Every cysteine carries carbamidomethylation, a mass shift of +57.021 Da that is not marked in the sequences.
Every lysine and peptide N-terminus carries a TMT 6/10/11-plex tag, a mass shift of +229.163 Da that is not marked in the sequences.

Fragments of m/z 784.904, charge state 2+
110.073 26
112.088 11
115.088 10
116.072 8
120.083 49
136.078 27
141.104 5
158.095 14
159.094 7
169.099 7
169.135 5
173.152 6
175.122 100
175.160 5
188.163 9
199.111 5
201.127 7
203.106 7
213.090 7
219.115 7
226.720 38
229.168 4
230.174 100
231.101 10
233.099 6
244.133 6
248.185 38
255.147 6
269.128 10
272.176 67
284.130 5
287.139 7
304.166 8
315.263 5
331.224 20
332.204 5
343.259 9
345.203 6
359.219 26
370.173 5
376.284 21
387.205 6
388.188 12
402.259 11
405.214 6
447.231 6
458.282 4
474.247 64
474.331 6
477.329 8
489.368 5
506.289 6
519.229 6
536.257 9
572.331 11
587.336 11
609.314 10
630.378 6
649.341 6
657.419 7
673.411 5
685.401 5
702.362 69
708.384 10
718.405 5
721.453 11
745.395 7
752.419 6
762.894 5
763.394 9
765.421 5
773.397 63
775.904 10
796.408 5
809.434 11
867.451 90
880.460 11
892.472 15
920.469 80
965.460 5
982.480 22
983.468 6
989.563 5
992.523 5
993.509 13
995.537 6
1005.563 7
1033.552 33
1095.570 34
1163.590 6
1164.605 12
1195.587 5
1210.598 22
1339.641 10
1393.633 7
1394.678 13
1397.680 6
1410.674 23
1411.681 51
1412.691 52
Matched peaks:
175.122	y1 +R
304.166	y2 +E
405.214	y3 +T
536.257	y4 +M
649.341	y5 +L
796.408	y6 +F
867.451	y7 +A
982.480	y8 +D
1095.570	y9 +I
1210.598	y10 +D
359.219	b1 +E
474.247	b2 +D
587.336	b3 +I
702.362	b4 +D
773.397	b5 +A
920.469	b6 +F
1033.552	b7 +L
1164.605	b8 +M
1394.678	b10 +TE
158.095	y1-NH3
287.139	y2-NH3
387.205	y3-H2O
388.188	y3-NH3
519.229	y4-NH3
965.460	y8-NH3
331.224	a1
745.395	a5
892.472	a6
1005.563	a7
775.904	precursor-H2O++
203.106	internal TE-CO
213.090	internal TE-H2O
219.115	internal AF
231.101	internal TE
233.099	internal MT
332.204	internal AFL
447.231	internal IDAF
112.088	immonium R-NH3
120.083	immonium F
230.174	whole tag
983.468	y8 iso1
Best candidate: EDIDAFLMTER (prob. 99%)
Formula: C65[13C]4H110N15[15N]O23S
Theoretical neutral mass: 1567.7755 Da
Matched intensity: 59%
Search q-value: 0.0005

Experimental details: Derived from Arabidopsis thaliana. The proteins underwent trypsin digestion. The fragmentation method was HCD, and the measurements were made on Q Exactive.